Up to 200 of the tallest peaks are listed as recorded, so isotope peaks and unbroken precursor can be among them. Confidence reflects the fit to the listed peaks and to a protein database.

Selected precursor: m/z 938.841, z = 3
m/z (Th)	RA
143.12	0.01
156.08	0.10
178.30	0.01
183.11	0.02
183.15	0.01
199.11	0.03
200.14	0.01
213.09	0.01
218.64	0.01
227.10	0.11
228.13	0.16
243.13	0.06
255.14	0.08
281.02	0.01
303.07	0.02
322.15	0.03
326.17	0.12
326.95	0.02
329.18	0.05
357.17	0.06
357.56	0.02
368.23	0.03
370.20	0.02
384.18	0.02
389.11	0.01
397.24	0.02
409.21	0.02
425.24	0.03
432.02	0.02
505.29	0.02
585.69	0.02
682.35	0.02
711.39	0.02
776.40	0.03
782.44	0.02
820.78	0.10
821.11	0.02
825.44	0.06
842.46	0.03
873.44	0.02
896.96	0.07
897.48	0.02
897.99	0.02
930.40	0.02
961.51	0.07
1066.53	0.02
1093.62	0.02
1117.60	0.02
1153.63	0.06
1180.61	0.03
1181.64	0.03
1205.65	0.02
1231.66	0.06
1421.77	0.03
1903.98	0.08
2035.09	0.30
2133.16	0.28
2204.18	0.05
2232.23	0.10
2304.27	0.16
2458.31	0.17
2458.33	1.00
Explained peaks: 156.08: y1, 199.11: internal-EP-CO, 200.14: a3, 227.10: internal-EP, 228.13: b3, 243.13: internal-LE, 255.14: y2, 326.17: internal-PEV, 329.18: a4, 357.17: b4, 368.23: y3, 425.24: internal-PEVV, 505.29: y4, 682.35: b7, 776.40: y14²⁺, 842.46: y7, 1903.98: y17-NH3, 2133.16: y19, 2232.23: y20, 2458.33: y22
Sequence: GGLEPEVVLQQLMSGLAHLHSLHIVH [90%]
PTMs: none
Calculated monoisotopic mass: 2813.5011 Da
Explained intensity: 58%
Source protein: Serine/threonine-protein kinase/endoribonuclease IRE2 (ERN2, Q76MJ5)
Residues: 610-635
Taxon: Homo sapiens

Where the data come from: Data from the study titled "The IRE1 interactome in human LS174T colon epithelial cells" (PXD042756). The sample originates from Homo sapiens. Recorded for this sample: strain: LS174T; material: colon epithelial cell line. Digested with trypsin. MS/MS acquired on Q Exactive. Where isotope peaks gave a fragment's charge, it was converted to its singly charged m/z.